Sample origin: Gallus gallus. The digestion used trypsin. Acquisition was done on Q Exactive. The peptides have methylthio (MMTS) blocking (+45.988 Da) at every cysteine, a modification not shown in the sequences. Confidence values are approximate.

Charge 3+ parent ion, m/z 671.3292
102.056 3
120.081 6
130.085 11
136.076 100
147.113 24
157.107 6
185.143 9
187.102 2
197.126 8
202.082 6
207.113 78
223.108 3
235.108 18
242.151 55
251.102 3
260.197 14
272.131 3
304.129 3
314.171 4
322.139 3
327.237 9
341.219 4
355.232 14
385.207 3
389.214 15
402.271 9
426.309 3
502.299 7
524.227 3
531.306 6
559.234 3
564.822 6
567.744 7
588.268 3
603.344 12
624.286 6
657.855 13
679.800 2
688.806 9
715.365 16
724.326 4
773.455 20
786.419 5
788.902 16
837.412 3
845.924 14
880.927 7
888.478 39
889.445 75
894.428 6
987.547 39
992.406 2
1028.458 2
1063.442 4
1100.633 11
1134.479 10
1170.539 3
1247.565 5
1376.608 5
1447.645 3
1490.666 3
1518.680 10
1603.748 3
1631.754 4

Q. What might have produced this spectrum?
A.
  AYSNFDADRDAAALEAAIK	near certain, 99%

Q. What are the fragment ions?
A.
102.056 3 imm(E)
120.081 6 imm(F)
130.085 11 y1-NH3
136.076 100 imm(Y)
147.113 24 y1
157.107 6 ?
185.143 9 ?
187.102 2 ?
197.126 8 ?
202.082 6 int SN
207.113 78 a2
223.108 3 int YS-CO
235.108 18 b2
242.151 55 ?
251.102 3 int YS
260.197 14 y2
272.131 3 ?
304.129 3 b3-H2O
314.171 4 int ALE
322.139 3 b3
327.237 9 ?
341.219 4 ?
355.232 14 ?
385.207 3 int AALE
389.214 15 ?
402.271 9 y4
426.309 3 ?
502.299 7 ?
524.227 3 ?
531.306 6 ?
559.234 3 ?
564.822 6 y11++
567.744 7 ?
588.268 3 ?
603.344 12 ?
624.286 6 ?
657.855 13 y13++
679.800 2 ?
688.806 9 ?
715.365 16 y14++
724.326 4 ?
773.455 20 ?
786.419 5 ?
788.902 16 y15++
837.412 3 y16-NH3++
845.924 14 y16++
880.927 7 y17-NH3++
888.478 39 ?
889.445 75 y17++
894.428 6 ?
987.547 39 ?
992.406 2 ?
1028.458 2 ?
1063.442 4 ?
1100.633 11 ?
1134.479 10 ?
1170.539 3 ?
1247.565 5 ?
1376.608 5 ?
1447.645 3 ?
1490.666 3 ?
1518.680 10 ?
1603.748 3 ?
1631.754 4 ?

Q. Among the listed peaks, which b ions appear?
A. b2 and b3.